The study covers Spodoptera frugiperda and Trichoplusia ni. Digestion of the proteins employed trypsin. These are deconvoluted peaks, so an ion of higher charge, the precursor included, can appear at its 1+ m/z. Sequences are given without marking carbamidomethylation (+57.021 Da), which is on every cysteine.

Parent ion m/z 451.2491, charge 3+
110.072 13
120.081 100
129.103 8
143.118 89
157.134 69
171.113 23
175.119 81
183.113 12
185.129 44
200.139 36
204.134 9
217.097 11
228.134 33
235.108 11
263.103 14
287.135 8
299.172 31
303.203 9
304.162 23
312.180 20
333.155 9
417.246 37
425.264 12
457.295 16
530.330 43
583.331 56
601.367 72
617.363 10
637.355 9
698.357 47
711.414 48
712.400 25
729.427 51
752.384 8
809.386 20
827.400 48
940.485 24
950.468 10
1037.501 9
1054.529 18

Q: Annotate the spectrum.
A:
y1: 175.119
y2: 312.180
y3: 425.264
y5: 583.331
y6: 698.357
y7: 827.400
y8: 940.485
y9: 1054.529
b2: 185.129
y7-H2O: 809.386
y9-NH3: 1037.501
b6-NH3: 637.355
b7-NH3: 752.384
a2: 157.134
AIN internal: 299.172
Imm-H: 110.072

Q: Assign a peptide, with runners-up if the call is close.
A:
* IAINLEDGTLHR, probability 99%

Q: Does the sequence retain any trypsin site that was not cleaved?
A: No.